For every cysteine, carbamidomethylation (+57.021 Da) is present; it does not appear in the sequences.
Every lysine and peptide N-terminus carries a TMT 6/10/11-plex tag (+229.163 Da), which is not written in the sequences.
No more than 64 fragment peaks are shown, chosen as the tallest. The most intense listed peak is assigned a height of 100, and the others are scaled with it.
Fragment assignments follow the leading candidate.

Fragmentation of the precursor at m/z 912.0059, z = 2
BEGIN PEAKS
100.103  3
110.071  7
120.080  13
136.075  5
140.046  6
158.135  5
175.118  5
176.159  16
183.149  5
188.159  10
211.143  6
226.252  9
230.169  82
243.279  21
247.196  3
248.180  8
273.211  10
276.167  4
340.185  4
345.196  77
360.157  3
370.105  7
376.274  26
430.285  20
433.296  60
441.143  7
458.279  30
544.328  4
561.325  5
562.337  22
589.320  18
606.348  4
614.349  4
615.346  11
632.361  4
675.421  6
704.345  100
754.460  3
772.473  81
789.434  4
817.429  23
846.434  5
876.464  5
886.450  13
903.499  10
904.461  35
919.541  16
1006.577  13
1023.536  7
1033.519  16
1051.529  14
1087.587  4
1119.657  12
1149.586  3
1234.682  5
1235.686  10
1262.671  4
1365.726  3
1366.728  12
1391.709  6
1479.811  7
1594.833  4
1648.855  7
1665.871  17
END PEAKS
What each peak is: 120.080 [imm(F)]; 183.149 [int PL-CO]; 211.143 [int PL]; 230.169 [tag ion]; 340.185 [int PLE]; 345.196 [b1]; 360.157 [int IMD]; 376.274 [y1]; 430.285 [a2]; 433.296 [y2]; 458.279 [b2]; 544.328 [y3-H2O]; 561.325 [a3]; 562.337 [y3]; 589.320 [b3]; 675.421 [y4]; 704.345 [b4]; 754.460 [y5-H2O]; 772.473 [y5]; 789.434 [a5]; 817.429 [b5]; 876.464 [a6]; 886.450 [b6-H2O]; 904.461 [b6]; 919.541 [y6]; 1006.577 [y7]; 1023.536 [a7]; 1033.519 [b7-H2O]; 1051.529 [b7]; 1119.657 [y8]; 1234.682 [y9]; 1365.726 [y10]
Ranked matches:
* DIMDLSFPLEGK [0.99]
Elemental formula: C77[13C]8H137N15[15N]2O24S | Calculated mass: 1821.9952 Da | Mass error: +1.1 ppm | Intensity explained: 76% | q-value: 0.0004 | Protein: Radial spoke head 14 homolog (NEMVEDRAFT_v1g161307, A7RPM5) | Neutral mass: 1821.997 Da | Order not shown by the fragments: none

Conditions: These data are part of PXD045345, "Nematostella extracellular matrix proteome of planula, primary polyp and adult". In terms of species, the sample is from Nematostella vectensis. Sample details: material: decellularized mesoglea (extracellular matrix). Protease: trypsin. Instrument for these spectra: Q Exactive.